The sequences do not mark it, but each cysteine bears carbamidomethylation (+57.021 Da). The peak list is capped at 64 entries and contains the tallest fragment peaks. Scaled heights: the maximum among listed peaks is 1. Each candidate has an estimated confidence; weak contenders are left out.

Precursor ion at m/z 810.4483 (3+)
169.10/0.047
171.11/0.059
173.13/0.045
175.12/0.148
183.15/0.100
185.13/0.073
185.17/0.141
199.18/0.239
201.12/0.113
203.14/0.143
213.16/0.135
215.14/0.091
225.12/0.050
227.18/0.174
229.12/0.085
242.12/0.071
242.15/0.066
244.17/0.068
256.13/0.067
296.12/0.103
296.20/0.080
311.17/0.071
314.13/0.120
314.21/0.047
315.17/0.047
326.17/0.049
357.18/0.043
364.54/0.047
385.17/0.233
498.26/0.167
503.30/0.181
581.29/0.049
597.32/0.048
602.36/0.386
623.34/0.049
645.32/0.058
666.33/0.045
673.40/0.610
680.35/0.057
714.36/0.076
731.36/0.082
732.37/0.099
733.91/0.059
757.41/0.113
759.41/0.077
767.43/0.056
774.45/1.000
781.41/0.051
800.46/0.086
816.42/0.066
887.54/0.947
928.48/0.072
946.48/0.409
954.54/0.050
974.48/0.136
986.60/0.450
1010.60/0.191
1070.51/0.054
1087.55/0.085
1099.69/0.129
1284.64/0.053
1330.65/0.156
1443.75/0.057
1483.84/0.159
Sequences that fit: {"LLFDSSSPVPSEALVLTAVNTLR": "90%"}
Modified residues: none; Share of listed intensity explained: 73%; Cleavages seen: 10 of 22; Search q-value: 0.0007
What each peak is: 774.45 y7+, 887.54 y8+, 673.40 y6+, 986.60 y9+, 946.48 b9+, 602.36 y5+, 199.18 a2+, 385.17 internal PSEA, 503.30 y4+, 227.18 b2+, 498.26 internal PSEAL, 1483.84 y14+, 1330.65 b13+, 175.12 y1+, 185.17 internal LV-CO, 213.16 internal LV, 1099.69 y10+, 314.13 internal PSE, 757.41 y7-NH3+, 732.37 b7-H2O+, 215.14 internal LT, 296.20 internal VLT-H2O, 185.13 internal AL, 928.48 b9-H2O+, 171.11 internal AV, 733.91 y14-NH3++, 645.32 b6-H2O+, 1443.75 b14+, 314.21 internal VLT, 315.17 internal VNT

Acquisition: The sample was taken from Danio rerio. Experimental condition: material: regenerating mandible tissue. Cleavage enzyme: trypsin. Spectra were acquired on Q Exactive HF. The peak lists were processed by MaxQuant, which moves fragments of known charge to their 1+ m/z.